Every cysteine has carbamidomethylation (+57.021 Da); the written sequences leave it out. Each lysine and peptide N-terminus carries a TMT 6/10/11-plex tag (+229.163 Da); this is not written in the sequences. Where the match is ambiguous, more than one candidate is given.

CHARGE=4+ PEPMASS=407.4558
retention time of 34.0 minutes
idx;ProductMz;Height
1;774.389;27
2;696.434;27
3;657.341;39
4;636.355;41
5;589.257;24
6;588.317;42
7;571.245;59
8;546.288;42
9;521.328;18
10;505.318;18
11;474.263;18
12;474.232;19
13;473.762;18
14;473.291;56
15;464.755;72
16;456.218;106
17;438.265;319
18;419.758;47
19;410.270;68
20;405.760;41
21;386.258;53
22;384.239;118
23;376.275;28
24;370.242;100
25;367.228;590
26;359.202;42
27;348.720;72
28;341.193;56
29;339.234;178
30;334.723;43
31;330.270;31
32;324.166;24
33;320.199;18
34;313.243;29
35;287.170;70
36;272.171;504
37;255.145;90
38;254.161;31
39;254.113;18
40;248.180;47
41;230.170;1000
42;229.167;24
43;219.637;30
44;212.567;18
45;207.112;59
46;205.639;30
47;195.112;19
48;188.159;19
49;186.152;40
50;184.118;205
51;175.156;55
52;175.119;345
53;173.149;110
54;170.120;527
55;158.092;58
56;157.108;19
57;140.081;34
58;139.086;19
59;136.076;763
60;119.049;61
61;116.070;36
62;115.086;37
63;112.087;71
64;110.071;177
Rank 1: HAYKDDS[Phospho]PR
Confidence in the match: leaning
Other candidates: HAY[Phospho]KDDSPR [doubtful]
The doubt is over which residue is modified.
From protein: A-kinase anchor protein 17A (AKAP17A, Q02040); Protein positions: 627-635; Measured neutral mass: 1625.794 Da
Peak annotations, assuming the first:
175.119 → y1
272.171 → y2
367.228 → b1
184.118 → b1²⁺
438.265 → b2
219.637 → b2²⁺
320.199 → b4³⁺
157.108 → y1-H2O
158.092 → y1-NH3
254.161 → y2-H2O
255.145 → y2-NH3
341.193 → y3-H3PO4
456.218 → y4-H3PO4
571.245 → y5-H3PO4
464.755 → y6-H3PO4²⁺
546.288 → y7-H3PO4²⁺
339.234 → a1
410.270 → a2
473.291 → int(KD)
521.328 → int(YK)
588.317 → int(KDD)
636.355 → int(YKD)
110.071 → H immonium
112.087 → R-NH3 immonium
136.076 → Y immonium
230.170 → cleaved tag

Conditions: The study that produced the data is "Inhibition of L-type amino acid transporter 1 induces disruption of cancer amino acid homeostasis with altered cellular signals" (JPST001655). The material is from Homo sapiens. The peptides result from digestion with trypsin. Source instrument: Q Exactive.